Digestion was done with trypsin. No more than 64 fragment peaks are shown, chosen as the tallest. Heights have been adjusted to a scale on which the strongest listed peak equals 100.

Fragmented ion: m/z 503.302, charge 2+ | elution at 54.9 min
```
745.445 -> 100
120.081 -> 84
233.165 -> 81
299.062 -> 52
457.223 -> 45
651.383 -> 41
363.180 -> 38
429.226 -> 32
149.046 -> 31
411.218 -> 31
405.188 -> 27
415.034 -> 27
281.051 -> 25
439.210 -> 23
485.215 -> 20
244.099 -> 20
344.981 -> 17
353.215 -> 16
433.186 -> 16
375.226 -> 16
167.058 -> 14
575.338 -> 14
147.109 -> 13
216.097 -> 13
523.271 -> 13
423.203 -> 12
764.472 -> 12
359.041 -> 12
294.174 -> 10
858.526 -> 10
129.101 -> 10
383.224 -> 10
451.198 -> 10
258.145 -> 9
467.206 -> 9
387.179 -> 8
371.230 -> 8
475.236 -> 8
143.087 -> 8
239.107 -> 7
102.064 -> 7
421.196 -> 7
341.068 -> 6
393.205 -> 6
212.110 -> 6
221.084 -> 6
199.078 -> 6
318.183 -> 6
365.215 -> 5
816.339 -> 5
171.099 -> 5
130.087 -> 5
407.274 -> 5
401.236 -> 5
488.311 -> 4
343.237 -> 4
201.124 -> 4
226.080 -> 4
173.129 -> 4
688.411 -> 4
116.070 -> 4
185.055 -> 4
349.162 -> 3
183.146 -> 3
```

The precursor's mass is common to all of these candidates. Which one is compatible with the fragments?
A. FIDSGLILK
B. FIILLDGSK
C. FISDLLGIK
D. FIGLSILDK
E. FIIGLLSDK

Which one? D, FIGLSILDK. Matched b and y ion counts: 2 for A, 2 for B, 2 for C, 7 for D and 3 for E.

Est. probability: 99%
Peak identities:
* 120.081 = imm(F)
* 129.101 = y1-H2O+
* 130.087 = y1-NH3+
* 233.165 = a2+
* 258.145 = GLS internal
* 318.183 = b3+
* 371.230 = IGLS internal
* 375.226 = y3+
* 488.311 = y4+
* 575.338 = y5+
* 688.411 = y6+
* 745.445 = y7+
* 858.526 = y8+